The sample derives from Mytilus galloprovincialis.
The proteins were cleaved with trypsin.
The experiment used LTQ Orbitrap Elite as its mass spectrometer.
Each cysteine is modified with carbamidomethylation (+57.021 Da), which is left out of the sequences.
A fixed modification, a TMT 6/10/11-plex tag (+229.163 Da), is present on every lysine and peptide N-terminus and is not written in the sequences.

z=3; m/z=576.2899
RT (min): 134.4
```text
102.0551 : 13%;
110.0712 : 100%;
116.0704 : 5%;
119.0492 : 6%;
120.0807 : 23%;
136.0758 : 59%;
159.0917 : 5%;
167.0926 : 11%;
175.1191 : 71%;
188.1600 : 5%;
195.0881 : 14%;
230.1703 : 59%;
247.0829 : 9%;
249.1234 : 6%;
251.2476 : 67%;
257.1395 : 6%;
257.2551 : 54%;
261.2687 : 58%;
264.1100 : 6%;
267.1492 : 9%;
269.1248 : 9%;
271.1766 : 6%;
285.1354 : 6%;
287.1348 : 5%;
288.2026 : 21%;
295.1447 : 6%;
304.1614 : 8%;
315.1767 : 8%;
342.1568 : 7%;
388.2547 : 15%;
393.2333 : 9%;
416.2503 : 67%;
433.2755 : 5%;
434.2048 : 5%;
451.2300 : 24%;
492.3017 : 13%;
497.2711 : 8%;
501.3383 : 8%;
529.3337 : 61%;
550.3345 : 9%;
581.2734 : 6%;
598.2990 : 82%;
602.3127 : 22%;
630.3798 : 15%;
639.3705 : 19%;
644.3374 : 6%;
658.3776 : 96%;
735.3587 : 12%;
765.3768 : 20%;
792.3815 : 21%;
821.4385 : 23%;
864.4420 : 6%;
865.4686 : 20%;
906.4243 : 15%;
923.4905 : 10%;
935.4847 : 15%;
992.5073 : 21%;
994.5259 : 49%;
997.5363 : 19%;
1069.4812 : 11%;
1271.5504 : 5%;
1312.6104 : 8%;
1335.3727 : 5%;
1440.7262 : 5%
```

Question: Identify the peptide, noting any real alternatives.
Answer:
#1 WIEYNGHFFER - high

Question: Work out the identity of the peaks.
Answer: 102.0551 = imm E; 110.0712 = imm H; 120.0807 = imm F; 136.0758 = imm Y; 159.0917 = imm W; 167.0926 = GH-CO internal; 175.1191 = y1; 195.0881 = GH internal; 230.1703 = intact tag; 257.1395 = HF-CO internal; 267.1492 = FF-CO internal; 285.1354 = HF internal; 287.1348 = y2-NH3; 295.1447 = FF internal; 304.1614 = y2; 342.1568 = GHF internal; 388.2547 = a1; 416.2503 = b1; 434.2048 = y3-NH3; 451.2300 = y3; 501.3383 = a2; 529.3337 = b2; 581.2734 = y4-NH3; 598.2990 = y4; 630.3798 = a3; 658.3776 = b3; 735.3587 = y5; 792.3815 = y6; 821.4385 = b4; 906.4243 = y7; 935.4847 = b5; 992.5073 = b6; 1069.4812 = y8
Another precursor seems to contribute: WADYVIR (2+, m/z 576.32): 288.2026 = y2; 550.3345 = y4; 602.3127 = b3; 765.3768 = b4; 864.4420 = b5